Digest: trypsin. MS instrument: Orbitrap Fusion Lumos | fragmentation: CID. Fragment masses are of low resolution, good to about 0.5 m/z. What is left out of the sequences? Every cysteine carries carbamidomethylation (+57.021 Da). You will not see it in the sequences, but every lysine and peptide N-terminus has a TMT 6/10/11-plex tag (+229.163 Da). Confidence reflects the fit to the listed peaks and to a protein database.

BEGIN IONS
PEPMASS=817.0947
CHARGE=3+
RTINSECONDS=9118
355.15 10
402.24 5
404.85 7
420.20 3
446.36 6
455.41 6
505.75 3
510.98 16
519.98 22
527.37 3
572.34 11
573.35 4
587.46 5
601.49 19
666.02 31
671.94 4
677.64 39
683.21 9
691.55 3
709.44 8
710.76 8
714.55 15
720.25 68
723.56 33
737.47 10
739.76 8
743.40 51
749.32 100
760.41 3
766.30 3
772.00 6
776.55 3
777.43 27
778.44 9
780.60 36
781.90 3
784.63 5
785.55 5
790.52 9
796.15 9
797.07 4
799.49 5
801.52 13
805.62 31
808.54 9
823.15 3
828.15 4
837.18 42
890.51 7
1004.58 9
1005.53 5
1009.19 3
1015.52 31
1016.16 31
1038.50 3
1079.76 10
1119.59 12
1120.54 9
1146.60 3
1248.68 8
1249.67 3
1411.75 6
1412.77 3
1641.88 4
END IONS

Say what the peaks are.
420.20 y3 +QSW
777.43 y4 +K
890.51 y5 +L
1004.58 y6 +N
1119.59 y7 +D
1248.68 y8 +E
1411.75 y9 +Y
1641.88 y11 +TE
402.24 b2 +TA
572.34 b4 +GL
709.44 b5 +H
355.15 b5^2+
808.54 b6 +V
404.85 b6^2+
455.41 b7^2+ +T
1038.50 b8 +E
519.98 b8^2+
601.49 b9^2+ +Y
666.02 b10^2+ +E
723.56 b11^2+ +D
780.60 b12^2+ +N
837.18 b13^2+ +L
1015.52 b14^2+ +K
677.64 b14^3+
1079.76 b15^2+ +Q
720.25 b15^3+
749.32 b16^3+ +S
760.41 y4-NH3
790.52 b6-H2O
510.98 b8-H2O^2+
714.55 b11-H2O^2+
573.35 b4 isotope
778.44 y4 isotope
1005.53 y6 isotope
1120.54 y7 isotope
1249.67 y8 isotope
1412.77 y9 isotope

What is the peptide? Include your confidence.
TAGLHVTEYEDNLKQSW
Chance of being right: 99%
Alternatives: none

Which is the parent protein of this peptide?
Electron transfer flavoprotein-ubiquinone oxidoreductase, mitochondrial (Etfdh, Q6UPE1), residues 426 to 442.